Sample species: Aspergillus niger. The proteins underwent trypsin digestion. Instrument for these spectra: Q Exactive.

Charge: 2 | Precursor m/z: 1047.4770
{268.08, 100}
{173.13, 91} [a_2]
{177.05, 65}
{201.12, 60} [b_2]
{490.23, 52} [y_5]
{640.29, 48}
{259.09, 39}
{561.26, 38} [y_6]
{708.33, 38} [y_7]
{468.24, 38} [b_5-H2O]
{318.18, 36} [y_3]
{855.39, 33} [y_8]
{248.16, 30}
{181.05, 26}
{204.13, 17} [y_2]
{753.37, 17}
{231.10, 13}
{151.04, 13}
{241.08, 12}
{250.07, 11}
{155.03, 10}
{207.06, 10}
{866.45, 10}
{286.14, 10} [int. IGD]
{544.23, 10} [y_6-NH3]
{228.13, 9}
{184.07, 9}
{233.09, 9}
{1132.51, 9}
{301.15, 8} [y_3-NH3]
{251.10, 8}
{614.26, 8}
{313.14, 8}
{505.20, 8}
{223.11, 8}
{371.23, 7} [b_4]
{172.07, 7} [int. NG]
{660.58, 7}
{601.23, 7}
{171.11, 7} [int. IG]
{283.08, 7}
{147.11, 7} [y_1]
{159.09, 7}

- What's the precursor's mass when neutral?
  Evaluating 2 × (m/z − 1.00728) gives 2092.939 Da.

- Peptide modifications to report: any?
  Yes (oxidation on M9).

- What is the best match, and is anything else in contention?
  * TVIGDDTNM[Oxidation]YLFFAGDNGK (99%)

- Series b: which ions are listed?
  b2 and b4.

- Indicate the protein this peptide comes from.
  Alpha-L-arabinofuranosidase axhA (axhA, P79019), residues 164 to 182 (not unique: other genes encoding it, 2).